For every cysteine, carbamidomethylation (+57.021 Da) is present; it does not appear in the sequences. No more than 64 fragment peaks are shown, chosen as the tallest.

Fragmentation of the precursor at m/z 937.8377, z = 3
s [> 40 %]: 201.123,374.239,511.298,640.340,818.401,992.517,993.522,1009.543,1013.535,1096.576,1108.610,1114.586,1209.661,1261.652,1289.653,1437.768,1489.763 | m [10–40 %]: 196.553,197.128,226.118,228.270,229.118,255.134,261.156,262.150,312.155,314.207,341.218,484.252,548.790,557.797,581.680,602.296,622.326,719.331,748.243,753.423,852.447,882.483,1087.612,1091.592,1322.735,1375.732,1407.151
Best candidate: SLISVRNENTFLDLTVQQIEHLNK
Chance of being right: 99%
Modifications: none
Molecular formula: C123H203N35O40
Monoisotopic mass: 2810.4927 Da
Precursor mass error: -0.5 ppm
Explained intensity: 71%
Protein: UTP--glucose-1-phosphate uridylyltransferase (UGP2, A0A671TYX6)
Location: 142-165
Taxon: Sparus aurata
Neutral mass: 2810.491 Da
Residues the ladder does not order: S1-L2, S4-N9, N23-K24
Peak assignments:
ion	m/z
b2	201.123
b13	1489.763
b10	1114.586
y10	1209.661
y9	1108.610
b11	1261.652
y8	1009.543
y4	511.298
y8-NH3 isotope	993.522
y8-NH3	992.517
b10-H2O	1096.576
y12	1437.768
b9	1013.535
y5	640.340
y3	374.239
b10^2+	557.797
y5-H2O	622.326
y6	753.423
y2	261.156
b10-H2O^2+	548.790
b15^2+	852.447
b3	314.207
y9-NH3	1091.592
y11	1322.735
internal-LD	229.118

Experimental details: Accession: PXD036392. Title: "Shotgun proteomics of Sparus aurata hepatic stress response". The sample was obtained from Sparus aurata. Recorded for this sample: material: liver; trial: overcrowding; time: 54 days. The proteins had been digested by trypsin. Instrument for these spectra: Q Exactive.